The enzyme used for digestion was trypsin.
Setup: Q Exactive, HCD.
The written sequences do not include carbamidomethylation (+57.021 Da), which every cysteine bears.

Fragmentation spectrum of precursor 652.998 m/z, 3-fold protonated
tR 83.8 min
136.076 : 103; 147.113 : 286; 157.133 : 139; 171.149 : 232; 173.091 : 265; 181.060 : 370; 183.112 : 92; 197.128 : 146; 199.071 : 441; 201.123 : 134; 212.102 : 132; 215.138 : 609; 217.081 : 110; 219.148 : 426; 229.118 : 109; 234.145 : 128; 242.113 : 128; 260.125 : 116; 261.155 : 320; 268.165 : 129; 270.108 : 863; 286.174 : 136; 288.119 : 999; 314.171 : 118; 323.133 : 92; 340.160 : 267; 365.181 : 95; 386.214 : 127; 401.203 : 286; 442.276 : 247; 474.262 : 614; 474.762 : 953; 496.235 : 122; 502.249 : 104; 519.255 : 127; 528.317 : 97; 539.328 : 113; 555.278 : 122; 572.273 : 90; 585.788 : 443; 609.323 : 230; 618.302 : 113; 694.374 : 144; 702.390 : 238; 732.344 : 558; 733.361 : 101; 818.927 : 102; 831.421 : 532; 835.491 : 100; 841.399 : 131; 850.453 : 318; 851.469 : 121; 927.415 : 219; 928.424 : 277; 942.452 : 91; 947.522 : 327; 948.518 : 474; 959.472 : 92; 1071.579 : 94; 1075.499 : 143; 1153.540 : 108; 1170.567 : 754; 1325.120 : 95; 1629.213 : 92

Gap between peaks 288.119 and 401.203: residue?
It works out to 113.084, which fits leucine or isoleucine (L/I) (residue mass 113.084).

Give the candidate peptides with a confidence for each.
(+42.01)-SSAITALTPNQVNDELNK
Conf.: almost certain, 99%

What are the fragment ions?
288.119: b3 | 270.108: b3-18 | 1170.567: y10 | 732.344: y6 | 831.421: y7 | 585.788: y10^2 | 199.071: b2-18 | 261.155: y2 | 147.113: y1 | 401.203: b4 | 340.160: internal-PNQ | 286.174: internal-AIT | 268.165: internal-AIT-18 | 555.278: b6-18 | 260.125: a3 | 618.302: y5 | 217.081: b2 | 1153.540: y10-17 | 502.249: b5 | 959.472: y8 | 942.452: y8-17